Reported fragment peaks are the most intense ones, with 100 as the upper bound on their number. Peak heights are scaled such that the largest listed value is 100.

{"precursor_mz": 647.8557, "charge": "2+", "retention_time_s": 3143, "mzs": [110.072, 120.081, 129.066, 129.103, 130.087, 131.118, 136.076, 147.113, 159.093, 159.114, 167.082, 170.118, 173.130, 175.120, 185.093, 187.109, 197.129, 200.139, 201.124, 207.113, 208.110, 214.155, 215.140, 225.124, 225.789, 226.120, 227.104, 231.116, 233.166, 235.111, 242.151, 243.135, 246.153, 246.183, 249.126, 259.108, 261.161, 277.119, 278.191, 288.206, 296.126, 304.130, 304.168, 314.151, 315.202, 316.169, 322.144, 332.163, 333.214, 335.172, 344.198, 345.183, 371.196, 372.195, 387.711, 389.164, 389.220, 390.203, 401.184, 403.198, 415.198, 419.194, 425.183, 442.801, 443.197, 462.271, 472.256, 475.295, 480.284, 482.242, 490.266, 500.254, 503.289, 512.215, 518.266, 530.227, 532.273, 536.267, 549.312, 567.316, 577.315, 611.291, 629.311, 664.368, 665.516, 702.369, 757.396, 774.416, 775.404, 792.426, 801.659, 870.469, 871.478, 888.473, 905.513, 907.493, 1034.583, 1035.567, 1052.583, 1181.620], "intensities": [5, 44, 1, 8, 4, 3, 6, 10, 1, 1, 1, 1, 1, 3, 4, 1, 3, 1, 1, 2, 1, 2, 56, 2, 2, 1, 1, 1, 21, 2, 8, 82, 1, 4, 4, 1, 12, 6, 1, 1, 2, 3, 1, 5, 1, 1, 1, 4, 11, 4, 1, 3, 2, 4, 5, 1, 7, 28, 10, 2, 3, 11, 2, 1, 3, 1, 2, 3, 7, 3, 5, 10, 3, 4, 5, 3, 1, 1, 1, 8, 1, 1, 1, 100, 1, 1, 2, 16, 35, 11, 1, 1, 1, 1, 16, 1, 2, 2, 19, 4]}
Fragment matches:
  120.08 F immonium
  129.10 y1-H2O
  130.09 y1-NH3
  147.11 y1
  159.11 internal SV-CO
  167.08 internal PS-H2O
  185.09 internal PS
  187.11 internal SV
  207.11 internal SF-CO
  214.16 internal LQ-CO
  215.14 a2
  225.12 b2-H2O
  226.12 internal QP
  233.17 internal FL-CO
  235.11 internal SF
  242.15 internal LQ
  243.14 b2
  246.18 y2
  249.13 internal EF-CO
  259.11 internal EF-H2O
  261.16 internal FL
  277.12 internal EF
  314.15 internal PSF-H2O
  315.20 y3-H2O
  332.16 internal PSF
  333.21 y3
  372.20 b3-H2O
  387.71 y7-H2O^2
  389.22 internal FLQ
  390.20 b3
  419.19 internal PSFS
  462.27 y4-H2O
  475.30 a4
  480.28 y4
  503.29 b4
  518.27 internal EFLQ
  567.32 y5
  664.37 y6
  774.42 y7-H2O
  775.40 y7-NH3
  792.43 y7
  905.51 y8
  1052.58 y9
  1181.62 y10
Possible peptides:
#1 LEFLQPSFSVK: 0.99
Mods: none
Calculated mass: 1293.6969 Da
Matched intensity: 82%
Bonds covered: 10 of 10
Order not shown by the fragments: none

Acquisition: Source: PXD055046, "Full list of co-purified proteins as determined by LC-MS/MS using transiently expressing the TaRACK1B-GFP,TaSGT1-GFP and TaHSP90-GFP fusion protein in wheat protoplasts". Source species: Triticum aestivum. Conditions of this sample: material: protoplasts; genotype: transient expression of TaSGT1-GFP; treatment: bait TaSGT1-GFP; time: 16 h after transfection; extract: immunoprecipitation eluate. The protein sample was treated with trypsin for digestion. The fragmentation method was HCD.